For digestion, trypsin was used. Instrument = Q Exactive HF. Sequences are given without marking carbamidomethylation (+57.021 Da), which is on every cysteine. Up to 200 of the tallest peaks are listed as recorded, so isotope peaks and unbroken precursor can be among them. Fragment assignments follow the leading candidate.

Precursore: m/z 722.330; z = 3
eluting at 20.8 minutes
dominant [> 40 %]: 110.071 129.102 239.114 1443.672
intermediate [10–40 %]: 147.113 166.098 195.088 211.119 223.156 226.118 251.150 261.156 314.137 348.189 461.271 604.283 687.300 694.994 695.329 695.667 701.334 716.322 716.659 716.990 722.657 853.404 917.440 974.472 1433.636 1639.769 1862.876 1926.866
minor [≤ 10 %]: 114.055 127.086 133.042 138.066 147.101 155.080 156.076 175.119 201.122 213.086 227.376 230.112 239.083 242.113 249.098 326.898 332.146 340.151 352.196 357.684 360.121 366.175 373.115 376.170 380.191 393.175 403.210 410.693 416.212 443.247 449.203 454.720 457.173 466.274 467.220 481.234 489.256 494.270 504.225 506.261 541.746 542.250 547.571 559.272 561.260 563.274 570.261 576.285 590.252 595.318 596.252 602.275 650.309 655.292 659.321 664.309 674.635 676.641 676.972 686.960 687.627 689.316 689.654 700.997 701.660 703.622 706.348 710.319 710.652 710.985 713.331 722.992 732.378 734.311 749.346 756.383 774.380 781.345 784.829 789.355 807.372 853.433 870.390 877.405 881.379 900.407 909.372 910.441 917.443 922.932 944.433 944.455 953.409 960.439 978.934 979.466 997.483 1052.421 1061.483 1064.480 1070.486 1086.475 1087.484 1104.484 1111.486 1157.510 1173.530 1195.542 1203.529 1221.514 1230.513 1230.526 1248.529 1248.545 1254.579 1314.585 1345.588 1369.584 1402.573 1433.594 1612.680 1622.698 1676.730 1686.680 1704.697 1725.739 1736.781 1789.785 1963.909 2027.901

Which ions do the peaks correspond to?
110.071 (imm H), 127.086 (int(GP-CO)), 129.102 (y1-H2O), 133.042 (imm C(cam)), 147.113 (y1), 155.080 (int(GP)), 201.122 (int(IS)), 211.119 (a2), 213.086 (int(PD)), 223.156 (int(HI-CO)), 239.114 (b2), 242.113 (int(SGP)), 251.150 (int(HI)), 261.156 (y2), 348.189 (y3), 352.196 (int(THI)), 357.684 (b6-H2O²⁺), 360.121 (int(PM[Oxidation]D)), 366.175 (int(HID)), 373.115 (int(PDC)), 376.170 (b3), 410.693 (y7²⁺), 457.173 (int(PPM[Oxidation]D)), 461.271 (y4), 489.256 (b4), 494.270 (int(HIDK)), 559.272 (y5-NH3), 570.261 (int(PPM[Oxidation]DI)), 576.285 (a5), 596.252 (b10²⁺), 604.283 (b5), 664.309 (b12-H2O²⁺), 676.641 (y18³⁺), 676.972 (y18³⁺ 13C), 700.997 (prec-CH4SO³⁺), 701.334 (prec-CH4SO³⁺ 13C), 716.322 (prec-H2O³⁺), 716.659 (prec-H2O³⁺ 13C), 716.990 (prec-H2O³⁺ 13C2), 732.378 (b6), 756.383 (y7-CH4SO), 781.345 (y14²⁺), 900.407 (y8-NH3), 917.440 (y8), 944.455 (b8), 974.472 (y9), 1061.483 (y10), 1086.475 (b9-H2O), 1087.484 (b9-H2O 13C), 1104.484 (b9), 1173.530 (b10-H2O), 1203.529 (y11-H2O), 1221.514 (y11), 1230.526 (b11-H2O), 1248.545 (b11), 1345.588 (b12), 1433.594 (y13), 1676.730 (y15), 1686.680 (b15-H2O), 1704.697 (b15), 1789.785 (y16), 1862.876 (y17-CH4SO), 1926.866 (y17), 1963.909 (y18-CH4SO), 2027.901 (y18)

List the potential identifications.
HTHIDKPDCSGPPM[Oxidation]DISNK (confidence 99%)